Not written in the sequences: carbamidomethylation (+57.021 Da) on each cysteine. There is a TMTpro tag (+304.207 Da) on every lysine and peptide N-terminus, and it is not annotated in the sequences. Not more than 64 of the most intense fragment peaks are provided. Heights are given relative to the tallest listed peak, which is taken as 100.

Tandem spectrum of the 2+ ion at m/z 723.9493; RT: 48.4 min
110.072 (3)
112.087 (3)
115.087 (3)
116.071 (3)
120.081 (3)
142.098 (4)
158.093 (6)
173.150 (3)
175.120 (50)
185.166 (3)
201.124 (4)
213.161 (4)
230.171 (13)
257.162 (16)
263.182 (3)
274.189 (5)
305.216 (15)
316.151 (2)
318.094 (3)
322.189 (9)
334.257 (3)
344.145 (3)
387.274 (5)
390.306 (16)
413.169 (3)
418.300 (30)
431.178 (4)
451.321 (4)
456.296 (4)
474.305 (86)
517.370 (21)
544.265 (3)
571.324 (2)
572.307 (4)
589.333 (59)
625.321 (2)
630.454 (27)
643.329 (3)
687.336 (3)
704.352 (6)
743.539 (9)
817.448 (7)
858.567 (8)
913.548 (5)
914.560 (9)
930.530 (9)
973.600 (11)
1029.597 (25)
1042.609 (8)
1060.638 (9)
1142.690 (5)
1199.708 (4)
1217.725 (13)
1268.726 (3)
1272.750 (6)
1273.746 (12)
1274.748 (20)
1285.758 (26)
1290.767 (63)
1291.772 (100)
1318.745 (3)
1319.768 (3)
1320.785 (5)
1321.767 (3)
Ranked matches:
1. IVLIDDSIVR (99%)
PTMs: only the fixed ones
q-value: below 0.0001
Protein: Amidophosphoribosyltransferase (Ppat, Q8CIH9)
Measured neutral mass: 1445.884 Da
Labelled peaks: 474.305 y4+ | 589.333 y5+ | 175.120 y1+ | 418.300 b1+ | 630.454 b3+ | 1029.597 y9+ | 517.370 b2+ | 390.306 a1+ | 257.162 y2-NH3+ | 305.216 intact tag | 973.600 b6+ | 743.539 b4+ | 930.530 y8+ | 858.567 b5+ | 1042.609 b7-H2O+ | 817.448 y7+ | 158.093 y1-NH3+ | 274.189 y2+ | 387.274 y3+ | 456.296 y4-H2O+ | 572.307 y5-NH3+ | 213.161 internal VL | 201.124 internal SI | 431.178 internal IDDS | 687.336 y6-NH3+ | 112.087 imm R-NH3 | 318.094 internal DDS | 344.145 internal IDD | 185.166 internal VL-CO | 571.324 y5-H2O+ | 316.151 internal DSI

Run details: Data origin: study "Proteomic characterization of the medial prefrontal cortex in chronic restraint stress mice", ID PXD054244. Organism(s): Mus musculus. The sample: material: medial prefrontal cortex. Enzyme: trypsin. Spectrometer: Orbitrap Fusion Lumos.